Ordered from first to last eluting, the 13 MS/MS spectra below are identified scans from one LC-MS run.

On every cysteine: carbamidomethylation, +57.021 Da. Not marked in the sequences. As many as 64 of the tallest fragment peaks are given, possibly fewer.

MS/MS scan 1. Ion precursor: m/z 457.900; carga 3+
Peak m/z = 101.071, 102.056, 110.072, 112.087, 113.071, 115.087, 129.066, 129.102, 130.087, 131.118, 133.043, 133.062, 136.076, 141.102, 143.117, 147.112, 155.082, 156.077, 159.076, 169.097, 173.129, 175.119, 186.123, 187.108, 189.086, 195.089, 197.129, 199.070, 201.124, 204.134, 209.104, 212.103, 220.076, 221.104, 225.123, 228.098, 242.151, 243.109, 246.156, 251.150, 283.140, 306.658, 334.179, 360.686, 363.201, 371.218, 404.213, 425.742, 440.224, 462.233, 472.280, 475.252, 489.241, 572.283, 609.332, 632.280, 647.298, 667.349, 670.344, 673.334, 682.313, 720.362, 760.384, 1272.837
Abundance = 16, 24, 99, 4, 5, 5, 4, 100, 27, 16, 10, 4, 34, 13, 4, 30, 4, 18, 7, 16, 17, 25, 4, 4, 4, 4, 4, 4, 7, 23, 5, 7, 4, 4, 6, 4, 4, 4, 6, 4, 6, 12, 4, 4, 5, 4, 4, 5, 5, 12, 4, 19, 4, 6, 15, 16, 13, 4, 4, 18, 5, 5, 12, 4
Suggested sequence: KGTSASDLHAAEGK
Est. probability: 0.99
Other contenders: nothing close
Modifications: none | Organism: Myxococcus xanthus
Fragment ions: y1 (147.112), y2 (204.134), y4 (404.213), y5 (475.252), y6²⁺ (306.658), y7²⁺ (363.201), b2 (186.123), b7 (647.298), b8 (760.384), y1-H2O (129.102), y1-NH3 (130.087), y2-NH3 (187.108), b2-NH3 (169.097), b9-H2O²⁺ (440.224), immonium E (102.056), immonium H (110.072)

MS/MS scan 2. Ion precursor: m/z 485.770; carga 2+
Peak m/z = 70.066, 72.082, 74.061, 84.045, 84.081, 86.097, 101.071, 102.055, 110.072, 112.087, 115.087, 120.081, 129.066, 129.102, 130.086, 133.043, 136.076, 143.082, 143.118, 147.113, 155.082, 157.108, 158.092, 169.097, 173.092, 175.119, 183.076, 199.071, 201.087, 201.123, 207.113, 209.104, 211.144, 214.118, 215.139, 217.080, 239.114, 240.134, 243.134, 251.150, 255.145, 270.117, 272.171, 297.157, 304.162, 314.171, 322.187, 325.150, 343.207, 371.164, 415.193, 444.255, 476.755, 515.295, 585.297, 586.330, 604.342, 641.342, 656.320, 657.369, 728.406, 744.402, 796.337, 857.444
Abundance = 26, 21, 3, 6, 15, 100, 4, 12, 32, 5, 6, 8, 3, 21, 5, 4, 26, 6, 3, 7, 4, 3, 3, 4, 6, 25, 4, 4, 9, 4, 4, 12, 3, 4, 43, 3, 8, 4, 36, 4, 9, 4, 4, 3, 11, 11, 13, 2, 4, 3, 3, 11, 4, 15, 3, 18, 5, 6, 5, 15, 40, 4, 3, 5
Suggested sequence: LEAAAATAPR
Est. probability: 0.99
Other contenders: nothing close
Modifications: none | Organism: Myxococcus xanthus
Fragment ions: y1 (175.119), y2 (272.171), y3 (343.207), y4 (444.255), y5 (515.295), y6 (586.330), y7 (657.369), y8 (728.406), y9 (857.444), b2 (243.134), b3 (314.171), y1-H2O (157.108), y1-NH3 (158.092), y2-NH3 (255.145), a2 (215.139), precursor-H2O²⁺ (476.755), int AA-CO (115.087), int AA (143.082), int AT-H2O (155.082), int AP (169.097), int AT (173.092), int EA-H2O (183.076), int EA (201.087), int AAA (214.118), immonium P (70.066), immonium T (74.061), immonium E-H2O (84.045), immonium L/I (86.097), immonium E (102.055), immonium R-NH3 (112.087)

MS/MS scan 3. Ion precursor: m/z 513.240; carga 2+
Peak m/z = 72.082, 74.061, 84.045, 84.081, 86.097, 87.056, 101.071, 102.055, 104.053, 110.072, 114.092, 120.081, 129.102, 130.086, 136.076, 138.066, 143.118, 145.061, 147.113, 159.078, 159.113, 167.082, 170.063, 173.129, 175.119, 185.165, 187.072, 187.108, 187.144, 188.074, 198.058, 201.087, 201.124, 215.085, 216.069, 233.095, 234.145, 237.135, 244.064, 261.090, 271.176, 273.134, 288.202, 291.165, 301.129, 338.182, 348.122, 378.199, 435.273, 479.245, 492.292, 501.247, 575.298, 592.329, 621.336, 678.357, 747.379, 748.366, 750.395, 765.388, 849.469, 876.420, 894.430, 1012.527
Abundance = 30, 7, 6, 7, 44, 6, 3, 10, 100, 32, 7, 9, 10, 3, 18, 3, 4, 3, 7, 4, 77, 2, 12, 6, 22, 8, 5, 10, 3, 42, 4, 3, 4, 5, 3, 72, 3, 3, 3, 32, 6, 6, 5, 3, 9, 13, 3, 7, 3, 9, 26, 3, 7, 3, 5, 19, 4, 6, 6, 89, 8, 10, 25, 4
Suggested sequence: MESGEGFLR
Est. probability: 0.99
Other contenders: nothing close
Modifications: none | Organism: Myxococcus xanthus
Fragment ions: y1 (175.119), y2 (288.202), y3 (435.273), y4 (492.292), y5 (621.336), y6 (678.357), y7 (765.388), y8 (894.430), b2 (261.090), b3 (348.122), y2-NH3 (271.176), y7-H2O (747.379), y7-NH3 (748.366), y8-H2O (876.420), a2 (233.095), int SG (145.061), int GE-CO (159.078), int GE (187.072), immonium E-H2O (84.045), immonium L/I (86.097), immonium E (102.055), immonium M (104.053), immonium F (120.081)
Apparently also in the isolation window: SVTVHYVGTLTSGSK (3+, m/z 512.61): y1 (147.113), b2 (187.108), y2 (234.145), y3 (291.165), y4 (378.199), y5 (479.245), y6 (592.329), y8 (750.395), y9 (849.469), y10 (1012.527)

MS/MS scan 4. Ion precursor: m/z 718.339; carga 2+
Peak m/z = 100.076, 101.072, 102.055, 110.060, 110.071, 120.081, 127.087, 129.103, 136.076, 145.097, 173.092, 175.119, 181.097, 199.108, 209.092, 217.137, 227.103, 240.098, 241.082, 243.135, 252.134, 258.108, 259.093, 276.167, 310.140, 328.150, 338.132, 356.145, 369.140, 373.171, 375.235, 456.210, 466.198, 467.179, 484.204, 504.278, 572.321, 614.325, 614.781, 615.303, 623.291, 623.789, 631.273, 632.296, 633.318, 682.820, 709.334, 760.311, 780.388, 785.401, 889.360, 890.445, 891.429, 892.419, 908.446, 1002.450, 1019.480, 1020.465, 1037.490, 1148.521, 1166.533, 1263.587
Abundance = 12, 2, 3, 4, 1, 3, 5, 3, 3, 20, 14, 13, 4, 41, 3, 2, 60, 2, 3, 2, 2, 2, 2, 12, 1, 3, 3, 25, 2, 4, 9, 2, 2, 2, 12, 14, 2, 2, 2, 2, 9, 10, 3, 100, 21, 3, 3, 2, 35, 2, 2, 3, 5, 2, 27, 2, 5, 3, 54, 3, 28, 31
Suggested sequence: ATPEEQFEEVTR
Est. probability: 0.99
Other contenders: nothing close
Modifications: none | Organism: Myxococcus xanthus
Fragment ions: y1 (175.119), y2 (276.167), y3 (375.235), y4 (504.278), y5 (633.318), y6 (780.388), y7 (908.446), y8 (1037.490), y9 (1166.533), y10 (1263.587), y10²⁺ (632.296), y11²⁺ (682.820), b2 (173.092), y7-H2O (890.445), y7-NH3 (891.429), y8-H2O (1019.480), y8-NH3 (1020.465), y9-H2O (1148.521), y10-H2O²⁺ (623.291), y10-NH3²⁺ (623.789), b3-H2O (252.134), a2 (145.097), precursor-H2O²⁺ (709.334), int TP-H2O (181.097), int TP (199.108), int PE-H2O (209.092), int PE (227.103), int EQ-H2O (240.098), int EE-H2O (241.082), int EQ (258.108), int EE (259.093), int TPE-H2O (310.140), int TPE (328.150), int PEE-H2O (338.132), int PEE (356.145), int PEEQ (484.204), int PEEQF (631.273), int PEEQFE (760.311), immonium Q (101.072), immonium E (102.055), immonium F (120.081)

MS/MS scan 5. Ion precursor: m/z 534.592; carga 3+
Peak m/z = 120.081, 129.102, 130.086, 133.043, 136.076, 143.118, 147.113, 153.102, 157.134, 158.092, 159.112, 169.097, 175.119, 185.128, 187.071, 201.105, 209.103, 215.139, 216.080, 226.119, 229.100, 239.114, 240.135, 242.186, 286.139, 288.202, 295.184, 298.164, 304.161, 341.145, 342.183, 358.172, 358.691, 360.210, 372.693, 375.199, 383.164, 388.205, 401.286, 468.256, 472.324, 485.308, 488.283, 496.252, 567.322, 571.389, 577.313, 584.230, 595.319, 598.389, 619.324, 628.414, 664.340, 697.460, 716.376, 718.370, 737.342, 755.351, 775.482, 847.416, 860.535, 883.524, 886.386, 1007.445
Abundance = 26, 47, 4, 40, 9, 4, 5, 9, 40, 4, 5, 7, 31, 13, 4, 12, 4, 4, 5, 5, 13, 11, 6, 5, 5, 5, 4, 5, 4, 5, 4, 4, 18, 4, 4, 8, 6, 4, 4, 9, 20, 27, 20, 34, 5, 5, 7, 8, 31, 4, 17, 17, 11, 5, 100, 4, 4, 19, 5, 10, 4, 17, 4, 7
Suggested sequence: HTSGIVCMPMLAER
Est. probability: 0.99
Other contenders: nothing close
Modifications: only the fixed ones | Organism: Myxococcus xanthus
Fragment ions: y1 (175.119), y2 (304.161), y3 (375.199), y4 (488.283), y5 (619.324), y6 (716.376), y6²⁺ (358.691), y7 (847.416), y8 (1007.445), b2 (239.114), b4 (383.164), b5 (496.252), b6 (595.319), b6²⁺ (298.164), b7 (755.351), b8 (886.386), y1-NH3 (158.092), y3-NH3 (358.172), b6-H2O (577.313), b7-H2O (737.342), a5 (468.256), a6 (567.322), int MP-CO (201.105), int MP (229.100), int PML (342.183), immonium C(cam) (133.043)
Apparently also in the isolation window: AIGEVIPQLK (2+, m/z 534.33): y1 (147.113), b2 (185.128), y4 (485.308), y5 (598.389), y6 (697.460), y8 (883.524)

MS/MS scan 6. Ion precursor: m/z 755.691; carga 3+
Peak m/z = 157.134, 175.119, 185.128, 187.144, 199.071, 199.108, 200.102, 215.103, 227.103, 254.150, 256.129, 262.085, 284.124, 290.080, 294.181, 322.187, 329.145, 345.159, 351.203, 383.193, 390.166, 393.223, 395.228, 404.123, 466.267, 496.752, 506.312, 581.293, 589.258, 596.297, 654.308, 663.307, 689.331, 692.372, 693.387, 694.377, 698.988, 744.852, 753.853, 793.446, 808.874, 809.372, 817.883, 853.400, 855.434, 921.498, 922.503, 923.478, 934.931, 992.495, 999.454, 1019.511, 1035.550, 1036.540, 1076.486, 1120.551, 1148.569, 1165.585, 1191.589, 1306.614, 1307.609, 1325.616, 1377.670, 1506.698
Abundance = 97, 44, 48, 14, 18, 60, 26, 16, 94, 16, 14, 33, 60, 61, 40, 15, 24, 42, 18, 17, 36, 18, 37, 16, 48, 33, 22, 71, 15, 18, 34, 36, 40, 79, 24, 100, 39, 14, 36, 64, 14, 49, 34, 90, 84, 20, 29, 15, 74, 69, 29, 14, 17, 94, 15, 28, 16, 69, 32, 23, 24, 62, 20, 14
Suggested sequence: LGPEYAQEADAQHYGELAFR
Est. probability: 0.99
Other contenders: nothing close
Modifications: none | Organism: Myxococcus xanthus
Fragment ions: y1 (175.119), y2 (322.187), y3 (393.223), y4 (506.312), y6 (692.372), y7 (855.434), y8 (992.495), y8²⁺ (496.752), y9 (1120.551), y10 (1191.589), y10²⁺ (596.297), y11 (1306.614), y12²⁺ (689.331), y13 (1506.698), y13²⁺ (753.853), y14²⁺ (817.883), y15²⁺ (853.400), y16²⁺ (934.931), y17²⁺ (999.454), y18³⁺ (698.988), y19²⁺ (1076.486), y13-H2O²⁺ (744.852), y14-H2O²⁺ (808.874), y14-NH3²⁺ (809.372), int GPE (284.124), int AQE (329.145), int PEY (390.166), int PEYAQ (589.258), y11+i (1307.609)

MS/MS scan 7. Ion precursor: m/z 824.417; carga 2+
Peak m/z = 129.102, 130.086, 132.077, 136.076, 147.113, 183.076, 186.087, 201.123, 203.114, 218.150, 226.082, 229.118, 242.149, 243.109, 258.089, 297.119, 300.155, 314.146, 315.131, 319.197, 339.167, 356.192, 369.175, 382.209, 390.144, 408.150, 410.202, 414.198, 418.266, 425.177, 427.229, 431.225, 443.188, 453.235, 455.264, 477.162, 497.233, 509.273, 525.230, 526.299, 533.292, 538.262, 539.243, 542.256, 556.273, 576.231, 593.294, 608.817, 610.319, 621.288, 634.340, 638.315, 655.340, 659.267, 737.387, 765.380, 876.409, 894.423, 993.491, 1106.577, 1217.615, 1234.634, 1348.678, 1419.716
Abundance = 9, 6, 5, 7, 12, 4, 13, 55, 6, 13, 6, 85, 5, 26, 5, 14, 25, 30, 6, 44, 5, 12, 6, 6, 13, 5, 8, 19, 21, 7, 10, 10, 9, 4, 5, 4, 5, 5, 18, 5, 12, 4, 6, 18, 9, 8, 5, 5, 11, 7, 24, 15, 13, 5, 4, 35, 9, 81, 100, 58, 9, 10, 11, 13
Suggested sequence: VEANQLVEMTDVTAK
Est. probability: 0.99
Other contenders: nothing close
Modifications: none | Organism: Myxococcus xanthus
Fragment ions: y1 (147.113), y2 (218.150), y3 (319.197), y4 (418.266), y5 (533.292), y6 (634.340), y7 (765.380), y8 (894.423), y9 (993.491), y10 (1106.577), y11 (1234.634), y12 (1348.678), y13 (1419.716), b2 (229.118), b3 (300.155), b4 (414.198), b5 (542.256), b6 (655.340), y1-H2O (129.102), y1-NH3 (130.086), y8-H2O (876.409), y11-NH3 (1217.615), y11-H2O²⁺ (608.817), b5-NH3 (525.230), b6-NH3 (638.315), b7-NH3 (737.387), a2 (201.123), int AN (186.087), int QL (242.149), int NQ (243.109), int EAN-H2O (297.119), int ANQ (314.146), int EAN (315.131), int NQL (356.192), int ANQL (427.229), int EANQ (443.188), int NQLV (455.264), int EMTD (477.162)

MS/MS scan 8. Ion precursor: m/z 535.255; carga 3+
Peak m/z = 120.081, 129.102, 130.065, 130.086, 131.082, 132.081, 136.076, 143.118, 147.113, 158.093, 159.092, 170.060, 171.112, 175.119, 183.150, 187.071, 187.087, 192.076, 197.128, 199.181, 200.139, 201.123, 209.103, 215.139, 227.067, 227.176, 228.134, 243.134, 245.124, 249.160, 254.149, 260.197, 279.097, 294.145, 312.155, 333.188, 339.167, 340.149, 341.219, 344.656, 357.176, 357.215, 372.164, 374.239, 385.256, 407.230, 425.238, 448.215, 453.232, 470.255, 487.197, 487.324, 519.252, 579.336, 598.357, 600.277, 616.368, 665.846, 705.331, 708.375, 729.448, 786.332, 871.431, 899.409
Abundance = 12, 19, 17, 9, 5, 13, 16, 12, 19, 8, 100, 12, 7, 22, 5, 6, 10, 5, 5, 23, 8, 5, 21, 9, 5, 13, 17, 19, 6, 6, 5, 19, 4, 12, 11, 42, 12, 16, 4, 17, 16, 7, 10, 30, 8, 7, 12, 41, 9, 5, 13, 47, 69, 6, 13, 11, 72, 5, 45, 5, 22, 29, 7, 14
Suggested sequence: AHYDLEGLWADASR
Est. probability: 0.99
Other contenders: nothing close
Modifications: none | Organism: Myxococcus xanthus
Fragment ions: y1 (175.119), y3 (333.188), y4 (448.215), y5 (519.252), y6 (705.331), b2 (209.103), b3 (372.164), b4 (487.197), b5 (600.277), y1-NH3 (158.093), y2-NH3 (245.124), y6-NH3²⁺ (344.656), int GL-CO (143.118), int GL (171.112), int EG (187.071), int LE-CO (215.139), int LE (243.134), int YD (279.097), immonium Y (136.076), immonium W (159.092)

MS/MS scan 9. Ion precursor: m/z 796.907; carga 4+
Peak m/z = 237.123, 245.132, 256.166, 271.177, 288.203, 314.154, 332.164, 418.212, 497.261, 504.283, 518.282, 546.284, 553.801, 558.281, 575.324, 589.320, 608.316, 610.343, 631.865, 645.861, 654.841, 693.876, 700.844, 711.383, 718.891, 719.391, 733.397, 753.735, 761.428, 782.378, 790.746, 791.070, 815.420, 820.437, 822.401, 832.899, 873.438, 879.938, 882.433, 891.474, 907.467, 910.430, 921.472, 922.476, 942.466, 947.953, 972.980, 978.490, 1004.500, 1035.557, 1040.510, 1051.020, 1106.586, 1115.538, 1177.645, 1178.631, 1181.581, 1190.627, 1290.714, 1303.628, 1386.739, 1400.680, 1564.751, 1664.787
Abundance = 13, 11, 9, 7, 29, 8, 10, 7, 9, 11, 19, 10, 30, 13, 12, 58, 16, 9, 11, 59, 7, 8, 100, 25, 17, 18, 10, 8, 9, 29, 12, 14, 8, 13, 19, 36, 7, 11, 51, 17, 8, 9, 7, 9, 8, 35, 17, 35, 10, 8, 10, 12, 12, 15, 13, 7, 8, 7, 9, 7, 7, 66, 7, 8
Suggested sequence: AKAEAHKDALAALMVTYPSTHGVFEEEIR
Est. probability: 0.99
Other contenders: nothing close
Modifications: none | Organism: Myxococcus xanthus
Fragment ions: y2 (288.203), y4 (546.284), y6 (822.401), y7 (921.472), y8 (978.490), y9 (1115.538), y9²⁺ (558.281), y11 (1303.628), y12 (1400.680), y12²⁺ (700.844), y13²⁺ (782.378), y14 (1664.787), y14²⁺ (832.899), y15²⁺ (882.433), y16²⁺ (947.953), y17²⁺ (1004.500), b3 (271.177), b6 (608.316), b9 (922.476), b10 (1035.557), b10²⁺ (518.282), b11 (1106.586), b11²⁺ (553.801), b12²⁺ (589.320), b13 (1290.714), b13²⁺ (645.861), b14²⁺ (711.383), y15-H2O²⁺ (873.438), b7-NH3 (719.391), int LM (245.132), int ALA (256.166), int MVT-H2O (314.154), int MVT (332.164)

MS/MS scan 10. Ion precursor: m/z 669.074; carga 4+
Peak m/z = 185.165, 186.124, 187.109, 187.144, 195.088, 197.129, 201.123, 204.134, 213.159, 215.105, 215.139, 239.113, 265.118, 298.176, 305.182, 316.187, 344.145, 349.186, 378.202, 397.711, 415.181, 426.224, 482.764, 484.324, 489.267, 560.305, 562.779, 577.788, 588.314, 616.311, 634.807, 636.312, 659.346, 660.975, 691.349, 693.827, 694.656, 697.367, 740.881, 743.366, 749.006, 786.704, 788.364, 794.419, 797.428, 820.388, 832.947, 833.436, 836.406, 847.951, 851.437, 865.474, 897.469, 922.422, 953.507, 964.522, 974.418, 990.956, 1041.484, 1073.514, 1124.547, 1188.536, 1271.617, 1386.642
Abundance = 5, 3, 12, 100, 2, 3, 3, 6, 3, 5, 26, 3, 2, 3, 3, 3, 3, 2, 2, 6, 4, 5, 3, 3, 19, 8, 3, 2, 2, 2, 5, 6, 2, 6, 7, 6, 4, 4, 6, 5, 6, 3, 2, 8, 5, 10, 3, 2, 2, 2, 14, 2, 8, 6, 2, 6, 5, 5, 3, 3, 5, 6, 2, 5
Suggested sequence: TLTLYTHGDWVDFCLGPHAPSTGK
Est. probability: 0.99
Other contenders: nothing close
Modifications: only the fixed ones | Organism: Myxococcus xanthus
Fragment ions: y2 (204.134), y3 (305.182), y5 (489.267), y6 (560.305), y7 (697.367), y7²⁺ (349.186), y8 (794.419), y8²⁺ (397.711), y9 (851.437), y9²⁺ (426.224), y10 (964.522), y10²⁺ (482.764), y11 (1124.547), y11²⁺ (562.779), y12 (1271.617), y12²⁺ (636.312), y13 (1386.642), y13²⁺ (693.827), y14²⁺ (743.366), y15²⁺ (836.406), y17²⁺ (922.422), y18²⁺ (990.956), y18³⁺ (660.975), y19²⁺ (1041.484), y19³⁺ (694.656), y20³⁺ (749.006), y21³⁺ (786.704), y22³⁺ (820.388), b2 (215.139), b3 (316.187), y2-H2O (186.124), y2-NH3 (187.109), b2-H2O (197.129), b3-H2O (298.176), a2 (187.144), int HG (195.088), int VD (215.105), int TH (239.113), int YT (265.118), int TLY (378.202)

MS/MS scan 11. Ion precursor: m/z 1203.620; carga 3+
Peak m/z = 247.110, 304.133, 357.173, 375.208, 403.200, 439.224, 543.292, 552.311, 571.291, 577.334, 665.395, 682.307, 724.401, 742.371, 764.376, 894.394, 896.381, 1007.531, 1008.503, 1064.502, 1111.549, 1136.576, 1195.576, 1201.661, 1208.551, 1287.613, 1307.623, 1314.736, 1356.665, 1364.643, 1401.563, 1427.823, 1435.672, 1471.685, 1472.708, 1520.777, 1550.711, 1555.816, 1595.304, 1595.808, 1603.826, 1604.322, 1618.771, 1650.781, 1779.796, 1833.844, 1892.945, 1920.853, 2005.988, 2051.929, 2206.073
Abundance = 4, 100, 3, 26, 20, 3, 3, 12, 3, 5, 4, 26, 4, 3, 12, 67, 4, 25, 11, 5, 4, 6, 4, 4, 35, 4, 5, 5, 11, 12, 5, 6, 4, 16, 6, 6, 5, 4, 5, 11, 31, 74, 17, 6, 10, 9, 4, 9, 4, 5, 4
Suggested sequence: VGM[+15.9949]VPAGAAALIAAGHTVLIETNAGVGSGIPDSEYQR
Est. probability: 0.90
Other contenders: nothing close
Modifications: oxidation on M3 | Organism: Myxococcus xanthus
Fragment ions: y7 (894.394), y9 (1064.502), y11 (1208.551), y12 (1307.623), y13 (1364.643), y14 (1435.672), y16 (1650.781), y17 (1779.796), y19 (2005.988), y33²⁺ (1603.826), b3 (304.133), b4 (403.200), b6 (571.291), y33-NH3²⁺ (1595.304), a4 (375.208), a6 (543.292), int M[+15.9949]V (247.110), y33-NH3²⁺+i (1595.808), y33²⁺+i (1604.322)
Apparently also in the isolation window: GEGIMSSQFDGYEPWFGYIPK (2+, m/z 1204.55): y5 (577.334), y6 (724.401), y8 (1007.531), y9 (1136.576), y11 (1356.665), b13 (1401.563), y12 (1471.685), y15 (1833.844), y17 (2051.929)

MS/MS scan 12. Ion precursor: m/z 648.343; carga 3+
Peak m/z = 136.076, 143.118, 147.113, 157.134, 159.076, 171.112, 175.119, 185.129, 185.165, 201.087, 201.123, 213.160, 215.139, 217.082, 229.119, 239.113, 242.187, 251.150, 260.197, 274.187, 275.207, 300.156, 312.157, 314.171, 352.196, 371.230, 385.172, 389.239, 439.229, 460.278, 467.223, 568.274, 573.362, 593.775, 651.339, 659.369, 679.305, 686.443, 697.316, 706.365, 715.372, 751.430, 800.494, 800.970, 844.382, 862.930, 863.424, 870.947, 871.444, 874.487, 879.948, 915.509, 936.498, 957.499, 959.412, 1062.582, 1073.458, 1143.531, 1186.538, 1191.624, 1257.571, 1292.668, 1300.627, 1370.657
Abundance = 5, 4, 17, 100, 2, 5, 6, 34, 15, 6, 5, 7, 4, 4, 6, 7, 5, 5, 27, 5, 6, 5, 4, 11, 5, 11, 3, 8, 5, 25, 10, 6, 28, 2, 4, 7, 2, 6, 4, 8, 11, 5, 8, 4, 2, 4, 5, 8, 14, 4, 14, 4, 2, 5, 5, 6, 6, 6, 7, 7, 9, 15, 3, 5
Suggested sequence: ALDTLHTEFDNLLAELK
Est. probability: 0.99
Other contenders: nothing close
Modifications: none | Organism: Myxococcus xanthus
Fragment ions: y1 (147.113), y2 (260.197), y3 (389.239), y4 (460.278), y5 (573.362), y6 (686.443), y7 (800.494), y8 (915.509), y9 (1062.582), y10 (1191.624), y11 (1292.668), y12²⁺ (715.372), y15²⁺ (879.948), y16²⁺ (936.498), b2 (185.129), b3 (300.156), b6 (651.339), b10 (1143.531), b11 (1257.571), b12 (1370.657), y2-H2O (242.187), y3-H2O (371.230), y12-H2O²⁺ (706.365), y15-H2O²⁺ (870.947), y15-NH3²⁺ (871.444), b8-H2O (863.424), a2 (157.134), int AE (201.087), int LD-CO (201.123), int TL (215.139), int DT (217.082), int LD (229.119), int HT (239.113), int LH (251.150), int LAE (314.171), int TLH (352.196), int DTLH (467.223)

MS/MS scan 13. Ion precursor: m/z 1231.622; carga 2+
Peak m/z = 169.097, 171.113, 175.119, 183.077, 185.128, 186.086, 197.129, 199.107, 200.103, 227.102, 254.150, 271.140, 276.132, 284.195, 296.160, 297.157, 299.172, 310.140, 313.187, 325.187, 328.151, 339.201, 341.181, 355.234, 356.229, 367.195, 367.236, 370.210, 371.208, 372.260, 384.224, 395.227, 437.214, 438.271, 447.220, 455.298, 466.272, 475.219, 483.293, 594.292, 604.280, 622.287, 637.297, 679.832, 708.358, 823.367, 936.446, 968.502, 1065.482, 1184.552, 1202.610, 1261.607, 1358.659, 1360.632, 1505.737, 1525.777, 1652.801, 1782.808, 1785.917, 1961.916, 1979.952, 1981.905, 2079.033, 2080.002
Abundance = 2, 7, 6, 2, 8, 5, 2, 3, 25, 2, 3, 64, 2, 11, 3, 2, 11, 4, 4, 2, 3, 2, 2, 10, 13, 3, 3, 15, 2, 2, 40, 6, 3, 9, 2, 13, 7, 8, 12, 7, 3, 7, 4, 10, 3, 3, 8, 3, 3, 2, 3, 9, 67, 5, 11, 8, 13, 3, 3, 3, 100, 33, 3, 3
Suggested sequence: AQALVPTEFFPPVELGEAEFDR
Est. probability: 0.90
Other contenders: nothing close
Modifications: none | Organism: Myxococcus xanthus
Fragment ions: y1 (175.119), y3 (437.214), y5 (637.297), y7 (823.367), y8 (936.446), y9 (1065.482), y11 (1261.607), y12 (1358.659), y12²⁺ (679.832), y13 (1505.737), y14 (1652.801), y17 (1979.952), y18 (2079.033), b2 (200.103), b3 (271.140), b4 (384.224), b5 (483.293), y17-H2O (1961.916), b2-NH3 (183.077), b4-NH3 (367.195), b5-NH3 (466.272), a4 (356.229), a5 (455.298), int LG (171.113), int AL (185.128), int VP (197.129), int PT (199.107), int ALV (284.195), int PTE-H2O (310.140), int QAL (313.187), int PTE (328.151), int PTEF (475.219), int PTEFF (622.287)

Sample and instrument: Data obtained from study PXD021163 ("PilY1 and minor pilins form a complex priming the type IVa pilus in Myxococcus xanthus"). The sample material stems from Myxococcus xanthus DK 1622. The sample: strain: DK1622 derivative. Digestion was done with trypsin. Acquired on Q Exactive.